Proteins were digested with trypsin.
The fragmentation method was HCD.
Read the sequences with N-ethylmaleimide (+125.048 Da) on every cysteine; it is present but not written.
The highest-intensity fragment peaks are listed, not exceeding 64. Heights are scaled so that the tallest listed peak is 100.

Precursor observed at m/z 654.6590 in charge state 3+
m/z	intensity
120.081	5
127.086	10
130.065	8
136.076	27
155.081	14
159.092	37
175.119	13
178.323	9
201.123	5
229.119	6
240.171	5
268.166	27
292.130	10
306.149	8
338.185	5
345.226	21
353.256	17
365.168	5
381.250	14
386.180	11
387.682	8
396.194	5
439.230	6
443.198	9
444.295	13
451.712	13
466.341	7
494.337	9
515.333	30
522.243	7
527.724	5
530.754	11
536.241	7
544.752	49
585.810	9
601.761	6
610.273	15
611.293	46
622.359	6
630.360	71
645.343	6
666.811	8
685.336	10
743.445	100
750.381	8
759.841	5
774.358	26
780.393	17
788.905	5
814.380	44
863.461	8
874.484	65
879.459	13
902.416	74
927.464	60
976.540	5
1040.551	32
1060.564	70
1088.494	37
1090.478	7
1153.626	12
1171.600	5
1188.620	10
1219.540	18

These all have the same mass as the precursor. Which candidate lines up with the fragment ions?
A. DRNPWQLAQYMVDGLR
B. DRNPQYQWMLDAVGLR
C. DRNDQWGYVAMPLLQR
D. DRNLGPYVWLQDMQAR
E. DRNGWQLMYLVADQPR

The answer is B.

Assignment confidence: confident, 99%
What each peak is: {"y7+": 743.445, "b7+": 902.416, "y6+": 630.360, "y9+": 1060.564, "y8+": 874.484, "b8++": 544.752, "b5+": 611.293, "b8+": 1088.494, "immonium W": 159.092, "y5+": 515.333, "immonium Y": 136.076, "b6+": 774.358, "y3+": 345.226, "b9+": 1219.540, "y13-NH3++": 780.393, "b9++": 610.273, "y4+": 444.295, "b7++": 451.712, "y1+": 175.119, "b3+": 386.180, "int. QY": 292.130, "y10+": 1188.620, "y10-H2O++": 585.810, "b7-NH3++": 443.198, "b5++": 306.149, "b6++": 387.682, "b10++": 666.811, "b8-NH3++": 536.241, "b9-NH3++": 601.761, "int. LD": 229.119, "y13++": 788.905, "b12++": 759.841, "y10-NH3+": 1171.600, "int. LD-CO": 201.123}
Likely co-fragmented peptide: GPLLLEM(+15.99)VTYR, charge 2, m/z 654.35; its peaks: b2+ 155.081, b3+ 268.166, y2+ 338.185, b4+ 381.250, y3+ 439.230, b5+ 494.337, y5+ 685.336, y6+ 814.380, y7+ 927.464, y8+ 1040.551